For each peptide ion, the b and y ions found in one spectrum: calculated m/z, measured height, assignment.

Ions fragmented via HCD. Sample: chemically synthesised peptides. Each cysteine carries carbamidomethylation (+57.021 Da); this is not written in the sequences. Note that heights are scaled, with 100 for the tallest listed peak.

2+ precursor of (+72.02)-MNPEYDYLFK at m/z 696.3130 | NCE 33
mz 147.1128 abund 43 = y1
mz 204.0689 abund 33 = b1
mz 294.1812 abund 48 = y2
mz 318.1118 abund 18 = b2
mz 407.2653 abund 19 = y3
mz 537.7607 abund 63 = y8^2
mz 570.3286 abund 36 = y4
mz 685.3555 abund 16 = y5
mz 848.4189 abund 50 = y6
mz 977.4615 abund 35 = y7
mz 1074.5143 abund 100 = y8

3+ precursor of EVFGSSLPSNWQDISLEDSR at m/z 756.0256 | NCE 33
mz 175.1190 abund 56 = y1
mz 229.1183 abund 34 = b2
mz 262.1510 abund 80 = y2
mz 377.1779 abund 15 = y3
mz 506.2205 abund 16 = y4
mz 619.3046 abund 29 = y5
mz 706.3366 abund 100 = y6
mz 773.8602 abund 8 = y13^2
mz 819.4207 abund 51 = y7
mz 917.4343 abund 8 = y16^2
mz 934.4476 abund 79 = y8
mz 1019.4792 abund 7 = y18^2
mz 1062.5062 abund 40 = y9
mz 1248.5854 abund 8 = y10

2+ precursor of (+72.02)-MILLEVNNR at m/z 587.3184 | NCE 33
mz 175.1190 abund 28 = y1
mz 204.0689 abund 12 = b1
mz 289.1619 abund 10 = y2
mz 317.1530 abund 82 = b2
mz 403.2048 abund 18 = y3
mz 430.2370 abund 31 = b3
mz 502.2732 abund 45 = y4
mz 543.3211 abund 5 = b4
mz 631.3158 abund 97 = y5
mz 744.3999 abund 100 = y6
mz 857.4839 abund 65 = y7
mz 970.5680 abund 7 = y8

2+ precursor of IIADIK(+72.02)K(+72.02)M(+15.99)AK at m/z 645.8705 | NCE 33
mz 147.1128 abund 22 = y1
mz 218.1499 abund 12 = y2
mz 227.1754 abund 61 = b2
mz 298.2125 abund 5 = b3
mz 365.1853 abund 19 = y3
mz 413.2395 abund 14 = b4
mz 439.7544 abund 6 = y6^2
mz 565.3014 abund 24 = y4
mz 765.4175 abund 37 = y5
mz 878.5016 abund 34 = y6
mz 926.5557 abund 9 = b7
mz 993.5285 abund 27 = y7
mz 1064.5657 abund 100 = y8
mz 1177.6497 abund 11 = y9

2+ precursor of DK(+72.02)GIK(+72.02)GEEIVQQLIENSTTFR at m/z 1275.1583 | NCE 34
mz 175.1190 abund 43 = y1
mz 316.1503 abund 55 = b2
mz 373.1718 abund 100 = b3
mz 611.3148 abund 23 = y5
mz 725.3577 abund 33 = y6
mz 854.4003 abund 34 = y7
mz 1080.5684 abund 20 = y9
mz 1336.6855 abund 29 = y11
mz 1435.7540 abund 35 = y12
mz 1677.8806 abund 25 = y14
mz 1863.9447 abund 24 = y16

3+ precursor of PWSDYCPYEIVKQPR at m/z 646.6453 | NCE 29
mz 175.1190 abund 4 = y1
mz 264.6663 abund 3 = y4^2
mz 272.1717 abund 20 = y2
mz 284.1393 abund 48 = b2
mz 314.2005 abund 4 = y5^2
mz 370.7425 abund 8 = y6^2
mz 371.1714 abund 7 = b3
mz 400.2303 abund 20 = y3
mz 435.2638 abund 6 = y7^2
mz 486.1983 abund 15 = b4
mz 516.7955 abund 4 = y8^2
mz 528.3253 abund 36 = y4
mz 565.3218 abund 47 = y9^2
mz 627.3937 abund 45 = y5
mz 645.3372 abund 28 = y10^2
mz 649.2617 abund 10 = b5
mz 726.8688 abund 23 = y11^2
mz 740.4777 abund 37 = y6
mz 784.3823 abund 17 = y12^2
mz 809.2923 abund 26 = b6
mz 827.8983 abund 100 = y13^2
mz 869.5203 abund 29 = y7
mz 920.9380 abund 37 = y14^2
mz 1032.5836 abund 9 = y8
mz 1069.4084 abund 3 = b8
mz 1129.6365 abund 51 = y9
mz 1198.4509 abund 7 = b9
mz 1289.6671 abund 5 = y10
mz 1311.5350 abund 2 = b10

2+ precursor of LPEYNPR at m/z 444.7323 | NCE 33
mz 175.1190 abund 3 = y1
mz 211.1441 abund 5 = b2
mz 272.1717 abund 13 = y2
mz 386.2146 abund 9 = y3
mz 388.1903 abund 100 = y6^2
mz 549.2780 abund 80 = y4
mz 678.3206 abund 100 = y5
mz 775.3734 abund 53 = y6

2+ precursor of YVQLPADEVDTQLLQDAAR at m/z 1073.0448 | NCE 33
mz 175.1190 abund 38 = y1
mz 246.1561 abund 6 = y2
mz 263.1390 abund 53 = b2
mz 317.1932 abund 34 = y3
mz 391.1976 abund 100 = b3
mz 432.2201 abund 9 = y4
mz 560.2787 abund 11 = y5
mz 673.3628 abund 18 = y6
mz 786.4468 abund 8 = y7
mz 991.5131 abund 20 = y18^2
mz 1015.5531 abund 25 = y9
mz 1130.5801 abund 25 = y10
mz 1229.6484 abund 14 = y11
mz 1358.6910 abund 14 = y12
mz 1473.7180 abund 12 = y13
mz 1544.7551 abund 8 = y14
mz 1641.8079 abund 51 = y15

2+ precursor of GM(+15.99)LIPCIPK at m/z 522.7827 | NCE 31
mz 147.1128 abund 2 = y1
mz 205.0641 abund 54 = b2
mz 244.1656 abund 20 = y2
mz 307.6702 abund 4 = y5^2
mz 318.1482 abund 52 = b3
mz 357.2496 abund 5 = y3
mz 431.2323 abund 4 = b4
mz 517.2803 abund 2 = y4
mz 614.3331 abund 100 = y5
mz 688.3157 abund 1 = b6
mz 727.4171 abund 20 = y6
mz 840.5012 abund 26 = y7

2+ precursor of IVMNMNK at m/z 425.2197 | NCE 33
mz 147.1128 abund 31 = y1
mz 213.1598 abund 32 = b2
mz 261.1557 abund 64 = y2
mz 392.1962 abund 41 = y3
mz 506.2391 abund 41 = y4
mz 637.2796 abund 100 = y5
mz 736.3480 abund 47 = y6

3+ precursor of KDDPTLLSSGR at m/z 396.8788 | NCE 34
mz 175.1190 abund 21 = y1
mz 203.6059 abund 1 = y4^2
mz 232.1404 abund 7 = y2
mz 244.1292 abund 8 = b2
mz 260.1479 abund 1 = y5^2
mz 319.1725 abund 20 = y3
mz 359.1561 abund 33 = b3
mz 406.2045 abund 100 = y4
mz 456.2089 abund 2 = b4
mz 519.2885 abund 44 = y5
mz 557.2566 abund 14 = b5
mz 632.3726 abund 7 = y6
mz 670.3406 abund 13 = b6
mz 733.4203 abund 1 = y7
mz 783.4247 abund 1 = b7

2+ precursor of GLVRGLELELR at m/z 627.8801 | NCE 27
mz 171.1128 abund 4 = b2
mz 175.1190 abund 21 = y1
mz 270.1812 abund 2 = b3
mz 288.2030 abund 100 = y2
mz 417.2456 abund 2 = y3
mz 426.2823 abund 8 = b4
mz 484.2822 abund 2 = b9^2
mz 530.3297 abund 17 = y4
mz 659.3723 abund 4 = y5
mz 725.4304 abund 19 = b7
mz 829.4778 abund 18 = y7
mz 838.5145 abund 6 = b8
mz 967.5571 abund 81 = b9
mz 1080.6411 abund 13 = b10

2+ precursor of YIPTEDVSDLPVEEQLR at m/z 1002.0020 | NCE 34
mz 175.1190 abund 41 = y1
mz 277.1547 abund 8 = b2
mz 288.2030 abund 8 = y2
mz 416.2616 abund 10 = y3
mz 545.3042 abund 6 = y4
mz 674.3468 abund 12 = y5
mz 773.4152 abund 7 = y6
mz 815.4020 abund 9 = y14^2
mz 870.4680 abund 100 = y7
mz 983.5520 abund 55 = y8
mz 1098.5790 abund 25 = y9
mz 1185.6110 abund 68 = y10
mz 1284.6794 abund 18 = y11
mz 1399.7063 abund 53 = y12
mz 1528.7489 abund 16 = y13
mz 1629.7966 abund 8 = y14
mz 1726.8494 abund 14 = y15